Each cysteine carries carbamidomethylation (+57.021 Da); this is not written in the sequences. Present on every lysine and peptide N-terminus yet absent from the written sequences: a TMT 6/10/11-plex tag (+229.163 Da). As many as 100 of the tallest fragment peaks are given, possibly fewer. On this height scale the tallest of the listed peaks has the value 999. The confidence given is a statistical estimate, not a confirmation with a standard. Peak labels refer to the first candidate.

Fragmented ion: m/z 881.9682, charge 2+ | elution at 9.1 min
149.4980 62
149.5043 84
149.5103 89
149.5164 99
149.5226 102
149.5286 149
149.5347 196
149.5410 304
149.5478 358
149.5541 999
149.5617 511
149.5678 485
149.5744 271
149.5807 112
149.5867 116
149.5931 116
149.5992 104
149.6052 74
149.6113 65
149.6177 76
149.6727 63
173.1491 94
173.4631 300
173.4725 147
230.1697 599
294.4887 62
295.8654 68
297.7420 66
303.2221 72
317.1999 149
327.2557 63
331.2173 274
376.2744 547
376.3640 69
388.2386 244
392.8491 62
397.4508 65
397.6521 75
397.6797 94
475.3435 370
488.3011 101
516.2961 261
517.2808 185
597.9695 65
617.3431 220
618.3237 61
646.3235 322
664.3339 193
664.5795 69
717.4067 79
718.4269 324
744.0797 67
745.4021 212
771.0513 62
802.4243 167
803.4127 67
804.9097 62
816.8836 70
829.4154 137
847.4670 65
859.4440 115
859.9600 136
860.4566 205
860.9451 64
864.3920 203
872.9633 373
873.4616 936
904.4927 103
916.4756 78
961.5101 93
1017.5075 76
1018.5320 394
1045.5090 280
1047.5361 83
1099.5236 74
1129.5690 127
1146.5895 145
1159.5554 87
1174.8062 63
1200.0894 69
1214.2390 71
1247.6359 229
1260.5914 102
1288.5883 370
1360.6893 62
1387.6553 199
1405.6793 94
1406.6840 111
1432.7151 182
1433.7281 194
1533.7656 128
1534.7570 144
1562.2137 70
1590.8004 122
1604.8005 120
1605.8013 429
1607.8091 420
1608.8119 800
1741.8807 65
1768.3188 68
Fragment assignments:
tag ion	230.17
a1	303.22
b1	331.22
y1	376.27
b2	388.24
y2	475.34
a3	488.30
b3	516.30
b4	617.34
a5	717.41
y5	718.43
b5	745.40
b6	802.42
y6	847.47
b7	859.44
precursor-H2O++	872.96
precursor-NH3++	873.46
y7	904.49
b8	916.48
y8	961.51
a9	1017.51
y9	1018.53
b9	1045.51
y10-NH3	1129.57
y10	1146.59
b11	1159.56
y11	1247.64
a12	1260.59
b12	1288.59
b13	1387.66
y13	1432.72
y13 iso1	1433.73
Top hit: TGQTQGGGEGGEVK
Probability: 0.99
Molecular formula: C67[13C]8H125N19[15N]2O27 | Calculated mass: 1761.9263 Da | Mass error: -2.5 ppm | Matched intensity: 42% | Bond coverage: 12 of 13 | Protein: NECAP PHear domain-containing protein (CTHT_0030630, G0S443) | Protein positions: 215-228 | Measured neutral mass: 1761.922 Da | Order not fixed by the main ion series: none

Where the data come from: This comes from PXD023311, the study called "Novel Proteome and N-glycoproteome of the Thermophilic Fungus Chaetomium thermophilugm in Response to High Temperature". The sample was prepared from Thermochaetoides thermophila. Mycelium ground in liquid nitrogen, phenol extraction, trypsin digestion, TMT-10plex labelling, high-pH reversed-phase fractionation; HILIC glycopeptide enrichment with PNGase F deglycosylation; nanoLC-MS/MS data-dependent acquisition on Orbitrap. Experimental condition: strain: CGMCC 3.17990; material: mycelium; medium: CCM medium; time: 3 days growth; temperature: 30, 50 and 55 °C mixed in one TMT set; fraction: 4. Enzyme: trypsin. The instrument in this experiment was Q Exactive Plus; ions were fragmented by HCD.